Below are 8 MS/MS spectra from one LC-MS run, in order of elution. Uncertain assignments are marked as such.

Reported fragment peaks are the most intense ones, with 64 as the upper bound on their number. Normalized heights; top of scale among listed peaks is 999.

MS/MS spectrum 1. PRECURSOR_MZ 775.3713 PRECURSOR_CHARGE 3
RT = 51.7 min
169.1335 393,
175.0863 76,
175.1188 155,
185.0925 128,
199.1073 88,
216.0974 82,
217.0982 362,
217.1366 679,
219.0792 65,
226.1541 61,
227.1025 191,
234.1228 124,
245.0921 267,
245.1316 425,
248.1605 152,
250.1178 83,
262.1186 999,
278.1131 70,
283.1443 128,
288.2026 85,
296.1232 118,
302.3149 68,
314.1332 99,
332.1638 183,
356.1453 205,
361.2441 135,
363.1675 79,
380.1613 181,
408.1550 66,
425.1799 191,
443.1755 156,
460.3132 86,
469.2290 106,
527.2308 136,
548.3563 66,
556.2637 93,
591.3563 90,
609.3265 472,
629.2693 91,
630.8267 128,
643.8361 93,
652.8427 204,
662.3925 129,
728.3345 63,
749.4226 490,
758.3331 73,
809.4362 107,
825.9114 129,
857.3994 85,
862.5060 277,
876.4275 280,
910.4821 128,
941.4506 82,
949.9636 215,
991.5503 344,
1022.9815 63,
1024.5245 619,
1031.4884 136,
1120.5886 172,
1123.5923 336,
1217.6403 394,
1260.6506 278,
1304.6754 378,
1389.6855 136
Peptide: FNYFTNFEHVNTC(cam)TFILR via the M+1 peak, near certain
Explained intensity: 37%
Observed mass: 2323.092 Da (M+1 peak)
Assigned peaks:
169.1335 393 "?",
175.0863 76 "?",
175.1188 155 "y(1)",
185.0925 128 "?",
199.1073 88 "?",
216.0974 82 "?",
217.0982 362 "?",
217.1366 679 "?",
219.0792 65 "?",
226.1541 61 "?",
227.1025 191 "?",
234.1228 124 "a(2)",
245.0921 267 "b(2)-NH3",
245.1316 425 "?",
248.1605 152 "?",
250.1178 83 "?",
262.1186 999 "b(2)",
278.1131 70 "?",
283.1443 128 "?",
288.2026 85 "y(2)",
296.1232 118 "?",
302.3149 68 "?",
314.1332 99 "?",
332.1638 183 "?",
356.1453 205 "?",
361.2441 135 "?",
363.1675 79 "int. FTN",
380.1613 181 "?",
408.1550 66 "b(3)-NH3",
425.1799 191 "b(3)",
443.1755 156 "?",
460.3132 86 "?",
469.2290 106 "?",
527.2308 136 "?",
548.3563 66 "y(4)",
556.2637 93 "?",
591.3563 90 "?",
609.3265 472 "?",
629.2693 91 "?",
630.8267 128 "y(10)++",
643.8361 93 "?",
652.8427 204 "?",
662.3925 129 "?",
728.3345 63 "?",
749.4226 490 "?",
758.3331 73 "?",
809.4362 107 "y(6)",
825.9114 129 "y(13)++",
857.3994 85 "?",
862.5060 277 "?",
876.4275 280 "y(14)++",
910.4821 128 "y(7)",
941.4506 82 "y(15)-NH3++",
949.9636 215 "y(15)++",
991.5503 344 "?",
1022.9815 63 "y(16)-NH3++",
1024.5245 619 "y(8)",
1031.4884 136 "y(16)++",
1120.5886 172 "?",
1123.5923 336 "y(9)",
1217.6403 394 "?",
1260.6506 278 "y(10)",
1304.6754 378 "?",
1389.6855 136 "y(11)"

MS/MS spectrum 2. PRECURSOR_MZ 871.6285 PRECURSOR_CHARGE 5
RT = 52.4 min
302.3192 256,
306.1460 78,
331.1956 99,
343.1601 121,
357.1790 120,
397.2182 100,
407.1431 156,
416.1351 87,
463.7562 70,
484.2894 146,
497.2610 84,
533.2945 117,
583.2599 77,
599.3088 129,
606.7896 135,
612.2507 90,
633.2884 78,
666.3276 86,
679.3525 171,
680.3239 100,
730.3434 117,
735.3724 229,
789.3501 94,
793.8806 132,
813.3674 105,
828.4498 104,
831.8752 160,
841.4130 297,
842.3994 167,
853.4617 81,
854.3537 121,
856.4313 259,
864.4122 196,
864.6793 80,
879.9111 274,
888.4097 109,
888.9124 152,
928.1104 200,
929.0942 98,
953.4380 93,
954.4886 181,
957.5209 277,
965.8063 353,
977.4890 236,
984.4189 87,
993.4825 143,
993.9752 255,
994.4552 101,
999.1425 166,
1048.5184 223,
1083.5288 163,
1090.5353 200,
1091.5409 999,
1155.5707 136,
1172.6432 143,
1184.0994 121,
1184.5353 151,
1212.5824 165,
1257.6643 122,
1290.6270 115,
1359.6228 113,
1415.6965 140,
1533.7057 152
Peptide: NKGAIDQNLEEFVINDADGKPVGAVGDNDAFVLYNFRGDR via the M+1 peak, likely or NKGAIDQNLEEFVIN(deam)DADGKPVGAVGDNDAFVLYNFRGDR, long shot
Observed mass: 4353.106 Da (M+1 peak)
Assigned peaks (first sequence):
302.3192 256 "?",
306.1460 78 "?",
331.1956 99 "?",
343.1601 121 "int. IND",
357.1790 120 "int. IDQ",
397.2182 100 "?",
407.1431 156 "?",
416.1351 87 "?",
463.7562 70 "?",
484.2894 146 "b(5)",
497.2610 84 "?",
533.2945 117 "?",
583.2599 77 "?",
599.3088 129 "b(6)",
606.7896 135 "b(11)++",
612.2507 90 "?",
633.2884 78 "?",
666.3276 86 "?",
679.3525 171 "y(11)++",
680.3239 100 "b(12)++",
730.3434 117 "?",
735.3724 229 "?",
789.3501 94 "?",
793.8806 132 "y(13)++",
813.3674 105 "?",
828.4498 104 "?",
831.8752 160 "?",
841.4130 297 "b(8)",
842.3994 167 "y(14)-H2O++",
853.4617 81 "?",
854.3537 121 "?",
856.4313 259 "?",
864.4122 196 "?",
864.6793 80 "?",
879.9111 274 "y(15)++",
888.4097 109 "?",
888.9124 152 "?",
928.1104 200 "y(26)+++",
929.0942 98 "?",
953.4380 93 "?",
954.4886 181 "b(9)",
957.5209 277 "?",
965.8063 353 "y(27)+++",
977.4890 236 "?",
984.4189 87 "?",
993.4825 143 "y(18)++",
993.9752 255 "b(18)++",
994.4552 101 "?",
999.1425 166 "?",
1048.5184 223 "?",
1083.5288 163 "b(10)",
1090.5353 200 "?",
1091.5409 999 "y(20)++",
1155.5707 136 "y(21)++",
1172.6432 143 "?",
1184.0994 121 "y(22)++",
1184.5353 151 "?",
1212.5824 165 "b(11)",
1257.6643 122 "?",
1290.6270 115 "y(35)+++",
1359.6228 113 "?",
1415.6965 140 "?",
1533.7057 152 "?"

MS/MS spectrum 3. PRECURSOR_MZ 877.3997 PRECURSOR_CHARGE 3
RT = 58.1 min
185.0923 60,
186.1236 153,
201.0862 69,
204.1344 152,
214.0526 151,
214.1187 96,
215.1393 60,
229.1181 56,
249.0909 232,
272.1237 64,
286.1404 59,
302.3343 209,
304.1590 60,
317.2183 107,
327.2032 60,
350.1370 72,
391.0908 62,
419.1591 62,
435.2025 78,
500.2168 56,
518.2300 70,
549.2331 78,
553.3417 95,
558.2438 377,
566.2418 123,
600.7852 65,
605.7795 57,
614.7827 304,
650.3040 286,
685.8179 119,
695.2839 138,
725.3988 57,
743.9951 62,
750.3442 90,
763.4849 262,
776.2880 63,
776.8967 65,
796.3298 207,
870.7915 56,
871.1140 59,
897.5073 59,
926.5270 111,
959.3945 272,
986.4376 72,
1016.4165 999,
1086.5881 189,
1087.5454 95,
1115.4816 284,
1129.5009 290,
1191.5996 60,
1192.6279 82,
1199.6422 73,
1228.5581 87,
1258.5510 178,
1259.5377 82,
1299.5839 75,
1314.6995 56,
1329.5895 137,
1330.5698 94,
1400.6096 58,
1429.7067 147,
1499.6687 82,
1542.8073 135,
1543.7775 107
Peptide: C(cam)DDAGRTPLELAAELGYTEMMER via the M+2 peak, near certain
Explained intensity: 56%
Observed mass: 2629.177 Da (M+2 peak)
Assigned peaks:
185.0923 60 "?",
186.1236 153 "?",
201.0862 69 "int. AE",
204.1344 152 "?",
214.0526 151 "?",
214.1187 96 "?",
215.1393 60 "?",
229.1181 56 "?",
249.0909 232 "?",
272.1237 64 "int. AAE",
286.1404 59 "?",
302.3343 209 "?",
304.1590 60 "y(2)",
317.2183 107 "?",
327.2032 60 "?",
350.1370 72 "?",
391.0908 62 "b(3)",
419.1591 62 "?",
435.2025 78 "y(3)",
500.2168 56 "?",
518.2300 70 "?",
549.2331 78 "b(10)-H2O++",
553.3417 95 "?",
558.2438 377 "b(10)++",
566.2418 123 "y(4)",
600.7852 65 "?",
605.7795 57 "b(11)-H2O++",
614.7827 304 "b(11)++",
650.3040 286 "b(12)++",
685.8179 119 "b(13)++",
695.2839 138 "y(5)",
725.3988 57 "?",
743.9951 62 "?",
750.3442 90 "b(14)++",
763.4849 262 "?",
776.2880 63 "b(7)",
776.8967 65 "?",
796.3298 207 "y(6)",
870.7915 56 "?",
871.1140 59 "?",
897.5073 59 "?",
926.5270 111 "?",
959.3945 272 "y(7)",
986.4376 72 "b(9)",
1016.4165 999 "y(8)",
1086.5881 189 "?",
1087.5454 95 "?",
1115.4816 284 "b(10)",
1129.5009 290 "y(9)",
1191.5996 60 "?",
1192.6279 82 "?",
1199.6422 73 "?",
1228.5581 87 "b(11)",
1258.5510 178 "y(10)",
1259.5377 82 "?",
1299.5839 75 "b(12)",
1314.6995 56 "?",
1329.5895 137 "y(11)",
1330.5698 94 "?",
1400.6096 58 "y(12)",
1429.7067 147 "?",
1499.6687 82 "b(14)",
1542.8073 135 "?",
1543.7775 107 "?"

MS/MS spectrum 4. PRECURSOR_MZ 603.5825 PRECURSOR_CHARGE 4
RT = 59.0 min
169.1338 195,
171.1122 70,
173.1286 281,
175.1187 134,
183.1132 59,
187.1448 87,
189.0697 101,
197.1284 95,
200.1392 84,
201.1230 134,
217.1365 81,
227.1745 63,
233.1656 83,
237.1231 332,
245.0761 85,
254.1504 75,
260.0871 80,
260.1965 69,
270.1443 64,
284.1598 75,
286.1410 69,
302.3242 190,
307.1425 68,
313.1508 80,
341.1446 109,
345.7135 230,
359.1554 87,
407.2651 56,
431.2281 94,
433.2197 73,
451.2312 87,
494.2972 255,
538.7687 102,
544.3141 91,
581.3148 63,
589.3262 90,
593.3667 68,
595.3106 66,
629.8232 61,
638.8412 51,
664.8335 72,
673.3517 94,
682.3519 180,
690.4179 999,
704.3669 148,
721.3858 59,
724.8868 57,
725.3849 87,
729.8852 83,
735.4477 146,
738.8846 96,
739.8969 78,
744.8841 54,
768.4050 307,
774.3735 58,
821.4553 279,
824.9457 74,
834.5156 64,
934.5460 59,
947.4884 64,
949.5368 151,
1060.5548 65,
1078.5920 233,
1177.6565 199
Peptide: RFEGLTKDEISSLLMPVSFLK via the M+1 peak, near certain
Explained intensity: 41%
Observed mass: 2410.301 Da (M+1 peak)
Assigned peaks:
169.1338 195 "?",
171.1122 70 "?",
173.1286 281 "?",
175.1187 134 "?",
183.1132 59 "?",
187.1448 87 "?",
189.0697 101 "?",
197.1284 95 "?",
200.1392 84 "?",
201.1230 134 "?",
217.1365 81 "?",
227.1745 63 "?",
233.1656 83 "?",
237.1231 332 "?",
245.0761 85 "?",
254.1504 75 "?",
260.0871 80 "?",
260.1965 69 "y(2)",
270.1443 64 "?",
284.1598 75 "int. PVS",
286.1410 69 "?",
302.3242 190 "?",
307.1425 68 "?",
313.1508 80 "?",
341.1446 109 "?",
345.7135 230 "y(6)++",
359.1554 87 "?",
407.2651 56 "y(3)",
431.2281 94 "int. PVSF",
433.2197 73 "b(3)",
451.2312 87 "?",
494.2972 255 "y(4)",
538.7687 102 "b(9)++",
544.3141 91 "int. PVSFL",
581.3148 63 "?",
589.3262 90 "?",
593.3667 68 "y(5)",
595.3106 66 "b(10)++",
629.8232 61 "b(11)-H2O++",
638.8412 51 "b(11)++",
664.8335 72 "?",
673.3517 94 "b(12)-H2O++",
682.3519 180 "b(12)++",
690.4179 999 "y(6)",
704.3669 148 "b(6)",
721.3858 59 "?",
724.8868 57 "?",
725.3849 87 "?",
729.8852 83 "b(13)-H2O++",
735.4477 146 "?",
738.8846 96 "b(13)++",
739.8969 78 "?",
744.8841 54 "?",
768.4050 307 "?",
774.3735 58 "?",
821.4553 279 "y(7)",
824.9457 74 "?",
834.5156 64 "?",
934.5460 59 "y(8)",
947.4884 64 "b(8)",
949.5368 151 "?",
1060.5548 65 "?",
1078.5920 233 "?",
1177.6565 199 "?"

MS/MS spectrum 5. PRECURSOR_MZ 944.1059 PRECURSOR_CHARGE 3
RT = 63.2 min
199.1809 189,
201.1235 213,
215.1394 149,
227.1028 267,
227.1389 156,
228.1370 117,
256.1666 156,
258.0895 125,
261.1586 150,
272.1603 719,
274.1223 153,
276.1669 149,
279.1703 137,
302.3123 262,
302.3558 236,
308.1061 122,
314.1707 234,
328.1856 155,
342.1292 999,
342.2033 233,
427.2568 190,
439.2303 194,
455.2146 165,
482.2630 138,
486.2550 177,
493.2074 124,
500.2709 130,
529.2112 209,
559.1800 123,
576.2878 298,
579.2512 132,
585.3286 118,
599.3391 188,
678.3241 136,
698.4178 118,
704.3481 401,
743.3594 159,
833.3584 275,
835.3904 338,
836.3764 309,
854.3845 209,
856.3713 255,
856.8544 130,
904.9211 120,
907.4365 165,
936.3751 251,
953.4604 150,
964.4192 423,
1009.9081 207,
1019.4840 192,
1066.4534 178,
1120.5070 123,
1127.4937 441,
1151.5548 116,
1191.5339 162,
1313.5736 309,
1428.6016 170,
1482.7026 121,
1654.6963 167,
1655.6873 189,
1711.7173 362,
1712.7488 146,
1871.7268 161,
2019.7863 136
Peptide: SALIDVVLFC(cam)GPEDWYEMGAHYTR via the M+1 peak, near certain
Explained intensity: 52%
Observed mass: 2829.296 Da (M+1 peak)
Assigned peaks:
199.1809 189 "?",
201.1235 213 "?",
215.1394 149 "?",
227.1028 267 "int. PE",
227.1389 156 "?",
228.1370 117 "?",
256.1666 156 "?",
258.0895 125 "?",
261.1586 150 "int. LF",
272.1603 719 "b(3)",
274.1223 153 "?",
276.1669 149 "y(2)",
279.1703 137 "?",
302.3123 262 "?",
302.3558 236 "?",
308.1061 122 "int. FC(cam)",
314.1707 234 "int. DVV",
328.1856 155 "int. IDV",
342.1292 999 "int. PED",
342.2033 233 "int. LID",
427.2568 190 "int. IDVV",
439.2303 194 "y(3)",
455.2146 165 "?",
482.2630 138 "b(5)-H2O",
486.2550 177 "?",
493.2074 124 "?",
500.2709 130 "b(5)",
529.2112 209 "?",
559.1800 123 "?",
576.2878 298 "y(4)",
579.2512 132 "?",
585.3286 118 "?",
599.3391 188 "b(6)",
678.3241 136 "?",
698.4178 118 "?",
704.3481 401 "y(6)",
743.3594 159 "?",
833.3584 275 "?",
835.3904 338 "y(7)",
836.3764 309 "?",
854.3845 209 "?",
856.3713 255 "?",
856.8544 130 "?",
904.9211 120 "?",
907.4365 165 "?",
936.3751 251 "y(15)++",
953.4604 150 "?",
964.4192 423 "?",
1009.9081 207 "y(16)++",
1019.4840 192 "?",
1066.4534 178 "y(17)++",
1120.5070 123 "?",
1127.4937 441 "y(9)",
1151.5548 116 "?",
1191.5339 162 "?",
1313.5736 309 "y(10)",
1428.6016 170 "y(11)",
1482.7026 121 "?",
1654.6963 167 "y(13)",
1655.6873 189 "y(13) 13C",
1711.7173 362 "y(14)",
1712.7488 146 "?",
1871.7268 161 "?",
2019.7863 136 "?"

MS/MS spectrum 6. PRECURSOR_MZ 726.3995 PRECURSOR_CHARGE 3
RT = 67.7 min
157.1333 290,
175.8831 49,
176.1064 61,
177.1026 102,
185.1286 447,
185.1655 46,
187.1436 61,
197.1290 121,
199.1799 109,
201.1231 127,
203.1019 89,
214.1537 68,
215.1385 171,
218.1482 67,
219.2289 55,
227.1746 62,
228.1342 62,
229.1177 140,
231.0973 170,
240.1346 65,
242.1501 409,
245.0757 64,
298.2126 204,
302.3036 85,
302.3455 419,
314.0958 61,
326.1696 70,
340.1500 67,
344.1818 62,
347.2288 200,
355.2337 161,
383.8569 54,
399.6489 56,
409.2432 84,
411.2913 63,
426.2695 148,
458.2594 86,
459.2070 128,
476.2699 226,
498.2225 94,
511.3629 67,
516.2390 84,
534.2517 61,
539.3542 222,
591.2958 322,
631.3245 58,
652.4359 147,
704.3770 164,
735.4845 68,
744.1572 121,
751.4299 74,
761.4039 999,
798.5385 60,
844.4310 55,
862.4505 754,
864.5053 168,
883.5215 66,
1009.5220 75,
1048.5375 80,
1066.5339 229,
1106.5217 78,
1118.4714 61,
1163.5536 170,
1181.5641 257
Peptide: ALLQLLTEIDGFTGLDESIK via the M+1 peak, near certain
Explained intensity: 78%
Observed mass: 2176.177 Da (M+1 peak)
Assigned peaks:
157.1333 290 "a(2)",
175.8831 49 "?",
176.1064 61 "?",
177.1026 102 "?",
185.1286 447 "b(2)",
185.1655 46 "?",
187.1436 61 "int. LT-CO",
197.1290 121 "int. LT-H2O",
199.1799 109 "int. LL-CO",
201.1231 127 "int. SI",
203.1019 89 "int. TE-CO",
214.1537 68 "int. LQ-CO",
215.1385 171 "int. LT",
218.1482 67 "?",
219.2289 55 "?",
227.1746 62 "int. LL",
228.1342 62 "?",
229.1177 140 "int. ID",
231.0973 170 "int. TE",
240.1346 65 "?",
242.1501 409 "int. LQ",
245.0757 64 "int. DE",
298.2126 204 "b(3)",
302.3036 85 "?",
302.3455 419 "?",
314.0958 61 "?",
326.1696 70 "?",
340.1500 67 "?",
344.1818 62 "y(6)-NH3++",
347.2288 200 "y(3)",
355.2337 161 "int. LLQ",
383.8569 54 "?",
399.6489 56 "?",
409.2432 84 "b(4)-NH3",
411.2913 63 "?",
426.2695 148 "b(4)",
458.2594 86 "y(4)-H2O",
459.2070 128 "int. TEID",
476.2699 226 "y(4)",
498.2225 94 "?",
511.3629 67 "a(5)",
516.2390 84 "?",
534.2517 61 "?",
539.3542 222 "b(5)",
591.2958 322 "y(5)",
631.3245 58 "?",
652.4359 147 "b(6)",
704.3770 164 "y(6)",
735.4845 68 "b(7)-H2O",
744.1572 121 "?",
751.4299 74 "?",
761.4039 999 "y(7)",
798.5385 60 "?",
844.4310 55 "y(8)-H2O",
862.4505 754 "y(8)",
864.5053 168 "b(8)-H2O",
883.5215 66 "?",
1009.5220 75 "y(9)",
1048.5375 80 "y(10)-H2O",
1066.5339 229 "y(10)",
1106.5217 78 "?",
1118.4714 61 "?",
1163.5536 170 "y(11)-H2O",
1181.5641 257 "y(11)"

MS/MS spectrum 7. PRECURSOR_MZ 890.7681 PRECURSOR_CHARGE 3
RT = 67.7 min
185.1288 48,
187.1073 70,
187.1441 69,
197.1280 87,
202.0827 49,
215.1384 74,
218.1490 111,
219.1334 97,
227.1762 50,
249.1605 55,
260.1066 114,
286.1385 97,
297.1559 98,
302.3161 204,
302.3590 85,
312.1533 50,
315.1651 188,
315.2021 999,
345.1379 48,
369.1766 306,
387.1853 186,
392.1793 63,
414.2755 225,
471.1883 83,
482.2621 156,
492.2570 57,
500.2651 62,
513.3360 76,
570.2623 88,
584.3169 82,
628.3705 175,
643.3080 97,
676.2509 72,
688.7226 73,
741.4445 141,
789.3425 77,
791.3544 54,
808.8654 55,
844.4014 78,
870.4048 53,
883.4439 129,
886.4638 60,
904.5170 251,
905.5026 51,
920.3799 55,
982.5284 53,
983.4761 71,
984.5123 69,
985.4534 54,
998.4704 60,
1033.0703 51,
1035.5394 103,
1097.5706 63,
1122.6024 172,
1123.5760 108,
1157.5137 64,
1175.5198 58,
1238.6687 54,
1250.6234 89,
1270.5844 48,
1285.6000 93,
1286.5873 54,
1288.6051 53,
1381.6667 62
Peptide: GDLTISEQMEALMQSMYLDVVPAK via the M+1 peak, near certain
Explained intensity: 59%
Observed mass: 2669.282 Da (M+1 peak)
Assigned peaks:
185.1288 48 "int. AL",
187.1073 70 "?",
187.1441 69 "int. LT-CO",
197.1280 87 "int. VP",
202.0827 49 "?",
215.1384 74 "int. LT",
218.1490 111 "y(2)",
219.1334 97 "?",
227.1762 50 "?",
249.1605 55 "?",
260.1066 114 "int. QM",
286.1385 97 "b(3)",
297.1559 98 "?",
302.3161 204 "?",
302.3590 85 "?",
312.1533 50 "?",
315.1651 188 "?",
315.2021 999 "y(3)",
345.1379 48 "int. SEQ",
369.1766 306 "b(4)-H2O",
387.1853 186 "b(4)",
392.1793 63 "int. YLD",
414.2755 225 "y(4)",
471.1883 83 "?",
482.2621 156 "b(5)-H2O",
492.2570 57 "?",
500.2651 62 "b(5)",
513.3360 76 "y(5)",
570.2623 88 "?",
584.3169 82 "?",
628.3705 175 "y(6)",
643.3080 97 "?",
676.2509 72 "?",
688.7226 73 "?",
741.4445 141 "y(7)",
789.3425 77 "?",
791.3544 54 "?",
808.8654 55 "?",
844.4014 78 "b(8)",
870.4048 53 "?",
883.4439 129 "?",
886.4638 60 "?",
904.5170 251 "y(8)",
905.5026 51 "?",
920.3799 55 "?",
982.5284 53 "?",
983.4761 71 "?",
984.5123 69 "?",
985.4534 54 "?",
998.4704 60 "?",
1033.0703 51 "?",
1035.5394 103 "y(9)",
1097.5706 63 "?",
1122.6024 172 "y(10)",
1123.5760 108 "?",
1157.5137 64 "b(11)-H2O",
1175.5198 58 "b(11)",
1238.6687 54 "?",
1250.6234 89 "y(11)",
1270.5844 48 "b(12)-H2O",
1285.6000 93 "?",
1286.5873 54 "?",
1288.6051 53 "b(12)",
1381.6667 62 "y(12)"

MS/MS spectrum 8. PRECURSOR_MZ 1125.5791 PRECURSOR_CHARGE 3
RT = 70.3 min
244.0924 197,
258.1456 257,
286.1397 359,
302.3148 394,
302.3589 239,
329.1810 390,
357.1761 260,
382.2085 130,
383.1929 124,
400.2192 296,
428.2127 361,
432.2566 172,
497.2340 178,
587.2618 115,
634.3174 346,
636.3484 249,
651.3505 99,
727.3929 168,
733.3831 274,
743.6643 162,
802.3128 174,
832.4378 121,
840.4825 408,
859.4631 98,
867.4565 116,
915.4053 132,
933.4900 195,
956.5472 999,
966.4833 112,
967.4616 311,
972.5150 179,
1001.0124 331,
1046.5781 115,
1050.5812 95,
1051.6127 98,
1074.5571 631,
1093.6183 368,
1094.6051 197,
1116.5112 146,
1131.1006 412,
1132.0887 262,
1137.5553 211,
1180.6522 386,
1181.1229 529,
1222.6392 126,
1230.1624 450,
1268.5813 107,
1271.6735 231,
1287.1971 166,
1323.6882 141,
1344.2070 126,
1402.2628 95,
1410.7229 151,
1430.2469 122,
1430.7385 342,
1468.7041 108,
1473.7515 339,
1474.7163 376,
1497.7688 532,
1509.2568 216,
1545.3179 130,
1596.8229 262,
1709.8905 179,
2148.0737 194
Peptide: N(deam)GIAASGDDIVVIFGSFLVSSTEHPVNTIGTVR via the M+1 peak, very likely
Explained intensity: 57%
Observed mass: 3373.715 Da (M+1 peak)
Assigned peaks:
244.0924 197 "?",
258.1456 257 "a(3)",
286.1397 359 "b(3)",
302.3148 394 "?",
302.3589 239 "?",
329.1810 390 "a(4)",
357.1761 260 "b(4)",
382.2085 130 "?",
383.1929 124 "?",
400.2192 296 "a(5)",
428.2127 361 "b(5)",
432.2566 172 "y(4)",
497.2340 178 "b(6)-H2O",
587.2618 115 "?",
634.3174 346 "?",
636.3484 249 "?",
651.3505 99 "?",
727.3929 168 "?",
733.3831 274 "?",
743.6643 162 "?",
802.3128 174 "b(9)",
832.4378 121 "?",
840.4825 408 "?",
859.4631 98 "?",
867.4565 116 "?",
915.4053 132 "b(10)",
933.4900 195 "?",
956.5472 999 "y(9)",
966.4833 112 "?",
967.4616 311 "?",
972.5150 179 "y(18)++",
1001.0124 331 "y(19)++",
1046.5781 115 "?",
1050.5812 95 "?",
1051.6127 98 "?",
1074.5571 631 "y(20)++",
1093.6183 368 "y(10)",
1094.6051 197 "?",
1116.5112 146 "?",
1131.1006 412 "y(21)++",
1132.0887 262 "?",
1137.5553 211 "?",
1180.6522 386 "y(22)++",
1181.1229 529 "?",
1222.6392 126 "y(11)",
1230.1624 450 "y(23)++",
1268.5813 107 "?",
1271.6735 231 "?",
1287.1971 166 "?",
1323.6882 141 "y(12)",
1344.2070 126 "y(25)++",
1402.2628 95 "?",
1410.7229 151 "y(13)",
1430.2469 122 "y(27)++",
1430.7385 342 "b(15)",
1468.7041 108 "?",
1473.7515 339 "y(28)++",
1474.7163 376 "?",
1497.7688 532 "y(14)",
1509.2568 216 "y(29)++",
1545.3179 130 "?",
1596.8229 262 "y(15)",
1709.8905 179 "y(16)",
2148.0737 194 "y(20)"

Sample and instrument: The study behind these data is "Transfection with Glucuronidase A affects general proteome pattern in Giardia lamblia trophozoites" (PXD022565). organism=Giardia duodenalis assemblage B. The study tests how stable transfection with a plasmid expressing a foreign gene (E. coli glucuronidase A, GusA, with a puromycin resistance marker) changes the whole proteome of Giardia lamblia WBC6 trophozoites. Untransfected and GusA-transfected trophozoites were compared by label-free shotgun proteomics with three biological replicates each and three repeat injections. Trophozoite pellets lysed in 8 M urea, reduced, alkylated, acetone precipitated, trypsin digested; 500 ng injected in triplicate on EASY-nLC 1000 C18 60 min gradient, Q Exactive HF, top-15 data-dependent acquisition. Experimental condition: strain: WBC6; material: trophozoites; genotype: wild type (untransfected); medium: modified TYI-S-33. The sample was digested using trypsin. Recorded with HCD fragmentation (instrument: Q Exactive HF).